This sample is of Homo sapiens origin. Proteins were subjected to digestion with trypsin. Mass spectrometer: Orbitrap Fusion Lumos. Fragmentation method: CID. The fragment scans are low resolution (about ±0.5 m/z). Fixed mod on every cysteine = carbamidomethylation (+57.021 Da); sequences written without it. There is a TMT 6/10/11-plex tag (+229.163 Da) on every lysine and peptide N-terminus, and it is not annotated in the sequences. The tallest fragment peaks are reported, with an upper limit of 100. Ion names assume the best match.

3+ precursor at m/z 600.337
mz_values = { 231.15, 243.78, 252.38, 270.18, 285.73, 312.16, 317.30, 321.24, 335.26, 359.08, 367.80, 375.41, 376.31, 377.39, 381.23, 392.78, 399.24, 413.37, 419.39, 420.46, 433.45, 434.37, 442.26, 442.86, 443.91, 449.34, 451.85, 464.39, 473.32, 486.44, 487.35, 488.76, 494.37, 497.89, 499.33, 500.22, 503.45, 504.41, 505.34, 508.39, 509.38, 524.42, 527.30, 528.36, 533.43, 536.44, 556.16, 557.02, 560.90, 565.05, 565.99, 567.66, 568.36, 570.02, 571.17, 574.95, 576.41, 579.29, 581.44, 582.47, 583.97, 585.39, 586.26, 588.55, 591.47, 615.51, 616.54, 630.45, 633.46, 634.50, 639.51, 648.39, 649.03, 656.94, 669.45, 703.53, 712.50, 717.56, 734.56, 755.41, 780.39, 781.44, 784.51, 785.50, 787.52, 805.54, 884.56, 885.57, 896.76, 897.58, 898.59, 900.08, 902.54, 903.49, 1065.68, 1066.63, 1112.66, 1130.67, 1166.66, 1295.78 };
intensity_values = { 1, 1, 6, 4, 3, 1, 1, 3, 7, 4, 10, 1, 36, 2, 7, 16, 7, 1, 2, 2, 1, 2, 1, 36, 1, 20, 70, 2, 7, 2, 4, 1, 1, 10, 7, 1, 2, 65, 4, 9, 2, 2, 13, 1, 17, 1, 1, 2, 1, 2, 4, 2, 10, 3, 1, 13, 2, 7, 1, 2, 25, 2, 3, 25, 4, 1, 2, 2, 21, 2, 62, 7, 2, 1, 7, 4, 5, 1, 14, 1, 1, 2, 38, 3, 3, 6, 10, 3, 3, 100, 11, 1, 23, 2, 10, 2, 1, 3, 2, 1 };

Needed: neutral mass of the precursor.
Evaluating 3 × (m/z − 1.00728) gives 1797.989 Da.

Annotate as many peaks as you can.
y1 +K 376.31, y2 +Q 504.41, y3 +E 633.46, y4 +T 734.56, y4²⁺ 367.80, y5 +A 805.54, y6 +P 902.54, y6²⁺ 451.85, y7²⁺ +L 508.39, y8 +D 1130.67, y8²⁺ 565.99, b2 +EN 473.32, b4 +PV 669.45, b5 +D 784.51, b5²⁺ 392.78, b6 +L 897.58, b6²⁺ 449.34, b7²⁺ +P 497.89, b8 +A 1065.68, b8²⁺ 533.43, b9 +T 1166.66, b9²⁺ 583.97, b10²⁺ +E 648.39, y2-H2O 486.44, y2-NH3 487.35, y5-H2O 787.52, y6-H2O 884.56, y6-H2O²⁺ 442.86, y7-H2O²⁺ 499.33, b9-H2O²⁺ 574.95, b10-H2O²⁺ 639.51, b11-H2O²⁺ 703.53, y1 M+1 377.39, y2 M+1 505.34, y3 M+1 634.50, b5 M+1 785.50, b6 M+1 898.59, y6 M+1 903.49, b8 M+1 1066.63

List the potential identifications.
ENPVDLPATEQK [0.99]